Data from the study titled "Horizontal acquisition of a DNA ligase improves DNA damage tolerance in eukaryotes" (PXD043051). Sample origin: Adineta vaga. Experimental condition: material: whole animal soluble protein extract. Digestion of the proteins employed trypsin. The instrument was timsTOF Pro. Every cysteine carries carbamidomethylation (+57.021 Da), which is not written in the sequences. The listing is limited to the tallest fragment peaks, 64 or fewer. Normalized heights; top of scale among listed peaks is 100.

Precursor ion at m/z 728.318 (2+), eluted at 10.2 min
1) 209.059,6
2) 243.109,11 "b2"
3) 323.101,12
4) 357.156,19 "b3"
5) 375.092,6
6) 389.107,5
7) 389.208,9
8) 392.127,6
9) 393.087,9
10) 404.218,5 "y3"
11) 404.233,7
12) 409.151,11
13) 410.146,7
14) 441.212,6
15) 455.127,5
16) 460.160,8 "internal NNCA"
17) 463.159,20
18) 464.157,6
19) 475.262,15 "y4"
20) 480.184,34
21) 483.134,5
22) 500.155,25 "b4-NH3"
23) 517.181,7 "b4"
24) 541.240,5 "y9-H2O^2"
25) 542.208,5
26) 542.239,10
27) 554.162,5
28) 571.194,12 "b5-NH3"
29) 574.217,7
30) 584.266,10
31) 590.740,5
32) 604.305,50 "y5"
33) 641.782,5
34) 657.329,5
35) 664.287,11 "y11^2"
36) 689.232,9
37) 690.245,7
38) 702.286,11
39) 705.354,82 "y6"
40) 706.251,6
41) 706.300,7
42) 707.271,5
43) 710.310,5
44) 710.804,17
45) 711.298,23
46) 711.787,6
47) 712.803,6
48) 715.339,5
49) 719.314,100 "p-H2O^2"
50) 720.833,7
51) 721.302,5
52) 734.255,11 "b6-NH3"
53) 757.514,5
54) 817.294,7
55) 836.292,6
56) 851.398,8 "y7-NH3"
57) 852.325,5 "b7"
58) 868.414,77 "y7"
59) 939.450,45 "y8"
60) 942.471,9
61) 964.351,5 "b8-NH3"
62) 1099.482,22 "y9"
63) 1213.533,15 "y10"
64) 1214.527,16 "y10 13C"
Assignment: QNNCAYTEAQTR (99%)
Mods: only the fixed ones; Theoretical neutral mass: 1454.6208 Da; Explained intensity: 61%; Neutral mass: 1454.621 Da; Order taken from the database: Q10-R12